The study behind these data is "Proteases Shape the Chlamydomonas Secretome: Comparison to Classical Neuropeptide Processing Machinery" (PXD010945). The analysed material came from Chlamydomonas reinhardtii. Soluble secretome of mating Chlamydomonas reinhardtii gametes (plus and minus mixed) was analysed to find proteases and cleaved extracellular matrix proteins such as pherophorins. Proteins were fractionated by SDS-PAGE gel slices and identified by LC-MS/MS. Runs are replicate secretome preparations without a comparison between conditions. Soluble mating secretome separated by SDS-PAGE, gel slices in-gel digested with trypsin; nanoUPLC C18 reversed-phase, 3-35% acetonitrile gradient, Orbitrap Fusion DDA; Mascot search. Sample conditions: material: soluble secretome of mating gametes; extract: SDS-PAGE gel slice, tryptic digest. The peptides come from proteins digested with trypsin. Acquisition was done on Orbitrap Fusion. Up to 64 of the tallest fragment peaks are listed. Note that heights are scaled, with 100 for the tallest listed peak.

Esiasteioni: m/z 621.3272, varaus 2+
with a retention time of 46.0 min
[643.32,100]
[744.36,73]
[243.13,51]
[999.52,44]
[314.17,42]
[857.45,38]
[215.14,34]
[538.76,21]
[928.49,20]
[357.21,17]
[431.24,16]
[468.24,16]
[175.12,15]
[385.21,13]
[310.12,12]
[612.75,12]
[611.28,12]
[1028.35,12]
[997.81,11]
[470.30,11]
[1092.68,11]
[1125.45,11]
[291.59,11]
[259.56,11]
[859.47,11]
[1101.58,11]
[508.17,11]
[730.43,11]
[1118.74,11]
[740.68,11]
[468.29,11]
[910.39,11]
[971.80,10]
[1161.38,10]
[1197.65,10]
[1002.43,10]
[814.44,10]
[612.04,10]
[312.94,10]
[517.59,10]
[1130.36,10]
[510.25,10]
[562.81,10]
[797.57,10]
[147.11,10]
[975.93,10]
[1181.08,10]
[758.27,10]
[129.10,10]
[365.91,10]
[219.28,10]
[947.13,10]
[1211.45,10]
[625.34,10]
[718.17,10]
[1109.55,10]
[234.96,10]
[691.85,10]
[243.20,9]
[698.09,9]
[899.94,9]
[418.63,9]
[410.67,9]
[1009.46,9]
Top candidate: LEAALTPDQQR (prob. 99%)
Modifications: none
Monoisotopic mass: 1240.6412 Da
Error: -1.1 ppm
Cleavages seen: 7 of 10
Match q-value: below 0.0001
Protein: Uncharacterized protein (CHLRE_09g403145v5, A0A2K3DF73)
Residues: 304-314
Precursor neutral mass: 1240.640 Da
Order not fixed by the main ion series: L1-E2, P7-D8
Peak labels: y5 at 643.32, y6 at 744.36, b2 at 243.13, y9 at 999.52, b3 at 314.17, y7 at 857.45, a2 at 215.14, y8 at 928.49, a4 at 357.21, y3 at 431.24, y1 at 175.12, b4 at 385.21